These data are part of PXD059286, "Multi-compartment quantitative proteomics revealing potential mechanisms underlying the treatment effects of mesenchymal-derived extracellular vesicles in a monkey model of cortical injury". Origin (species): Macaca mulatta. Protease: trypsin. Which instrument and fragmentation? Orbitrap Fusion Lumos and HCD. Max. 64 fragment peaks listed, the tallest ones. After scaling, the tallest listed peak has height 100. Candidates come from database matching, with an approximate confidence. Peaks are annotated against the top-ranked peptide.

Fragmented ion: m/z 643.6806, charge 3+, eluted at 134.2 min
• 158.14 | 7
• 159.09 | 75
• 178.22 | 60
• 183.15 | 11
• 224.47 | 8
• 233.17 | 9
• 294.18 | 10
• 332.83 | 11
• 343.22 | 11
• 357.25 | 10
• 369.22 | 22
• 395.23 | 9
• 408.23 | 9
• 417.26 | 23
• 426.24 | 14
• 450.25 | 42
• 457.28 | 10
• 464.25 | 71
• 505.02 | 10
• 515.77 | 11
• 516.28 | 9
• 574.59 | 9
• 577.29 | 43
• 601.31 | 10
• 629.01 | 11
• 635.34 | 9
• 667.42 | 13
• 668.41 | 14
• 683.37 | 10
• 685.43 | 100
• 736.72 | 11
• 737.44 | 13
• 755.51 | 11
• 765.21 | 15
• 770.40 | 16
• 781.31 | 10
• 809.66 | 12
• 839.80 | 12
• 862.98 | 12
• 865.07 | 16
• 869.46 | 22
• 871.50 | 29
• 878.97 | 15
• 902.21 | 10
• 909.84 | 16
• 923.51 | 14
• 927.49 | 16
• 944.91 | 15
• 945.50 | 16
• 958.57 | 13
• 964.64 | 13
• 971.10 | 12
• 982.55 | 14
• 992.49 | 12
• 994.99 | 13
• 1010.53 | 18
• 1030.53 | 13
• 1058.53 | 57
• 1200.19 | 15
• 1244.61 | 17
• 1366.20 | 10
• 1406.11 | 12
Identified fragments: 685.43 = y6 | 343.22 = y6^2 | 871.50 = y7 +W | 417.26 = b3 +RFI | 577.29 = b4 +C(cam) | 927.49 = b8 | 464.25 = b8^2 | 1058.53 = b9 +M | 1244.61 = b10 +W | 457.28 = y4-H2O | 667.42 = y6-H2O | 294.18 = internal PLT(-h2o) | 426.24 = internal PINT | 159.09 = Imm-W
Top hit: RFIC(cam)PLT(-h2o)GMWPINTLK
Confidence: doubtful, 35%
Alternative assignments: none close